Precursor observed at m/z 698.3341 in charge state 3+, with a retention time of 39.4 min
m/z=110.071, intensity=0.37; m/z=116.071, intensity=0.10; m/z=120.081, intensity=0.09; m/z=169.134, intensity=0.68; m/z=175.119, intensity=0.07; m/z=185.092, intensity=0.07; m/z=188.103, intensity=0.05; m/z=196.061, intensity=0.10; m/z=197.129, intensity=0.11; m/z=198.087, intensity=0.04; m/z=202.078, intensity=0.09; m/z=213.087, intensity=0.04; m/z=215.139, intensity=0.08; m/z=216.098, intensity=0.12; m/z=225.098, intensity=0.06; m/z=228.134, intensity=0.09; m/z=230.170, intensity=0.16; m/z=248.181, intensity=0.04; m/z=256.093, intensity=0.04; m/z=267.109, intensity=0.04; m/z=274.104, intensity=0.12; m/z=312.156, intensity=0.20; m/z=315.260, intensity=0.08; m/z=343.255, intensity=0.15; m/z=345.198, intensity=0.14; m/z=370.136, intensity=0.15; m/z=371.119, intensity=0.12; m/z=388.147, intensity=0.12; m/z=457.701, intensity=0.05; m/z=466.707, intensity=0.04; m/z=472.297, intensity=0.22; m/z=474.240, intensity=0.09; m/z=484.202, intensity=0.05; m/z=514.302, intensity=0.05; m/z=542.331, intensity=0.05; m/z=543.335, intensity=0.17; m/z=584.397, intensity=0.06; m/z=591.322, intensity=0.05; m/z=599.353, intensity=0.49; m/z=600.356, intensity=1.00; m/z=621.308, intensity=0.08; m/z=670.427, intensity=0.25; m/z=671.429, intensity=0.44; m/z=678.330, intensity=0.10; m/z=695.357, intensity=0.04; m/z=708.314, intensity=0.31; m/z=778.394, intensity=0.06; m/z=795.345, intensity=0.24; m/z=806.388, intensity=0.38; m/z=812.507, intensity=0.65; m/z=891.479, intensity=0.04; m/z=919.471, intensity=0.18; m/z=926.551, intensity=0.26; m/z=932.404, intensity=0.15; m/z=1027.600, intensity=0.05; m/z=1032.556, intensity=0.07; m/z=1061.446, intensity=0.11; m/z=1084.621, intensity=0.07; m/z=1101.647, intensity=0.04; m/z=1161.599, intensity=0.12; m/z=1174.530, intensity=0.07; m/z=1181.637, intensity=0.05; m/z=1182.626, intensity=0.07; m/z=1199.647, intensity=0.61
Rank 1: (tmt)-N(deam)EFGQLLEHSPFC(cam)ER, high
Molecular formula: C89[13C]4H138N23[15N]O29S
Calculated mass: 2091.9887 Da
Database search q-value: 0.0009
Neutral mass: 2091.980 Da
Annotated peaks:
110.071,immonium H
120.081,immonium F
175.119,y(1)
230.170,tag ion
345.198,b(1)
457.701,y(7)-H2O 2+
466.707,y(7) 2+
474.240,b(2)
621.308,b(3)
678.330,b(4)
708.314,y(5)
778.394,a(5)
795.345,y(6)
806.388,b(5)
891.479,a(6)
919.471,b(6)
932.404,y(7)
1032.556,b(7)
1061.446,y(8)
1161.599,b(8)
1174.530,y(9)

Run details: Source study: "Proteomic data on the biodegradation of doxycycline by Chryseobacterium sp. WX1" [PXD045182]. Sample species: Chryseobacterium sp. P567. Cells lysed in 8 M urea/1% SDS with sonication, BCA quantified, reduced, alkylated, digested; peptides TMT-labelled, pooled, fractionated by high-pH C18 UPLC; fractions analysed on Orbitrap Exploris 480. The digest was prepared with trypsin. Peptides were fragmented with HCD and the spectra were recorded on Orbitrap Exploris 480.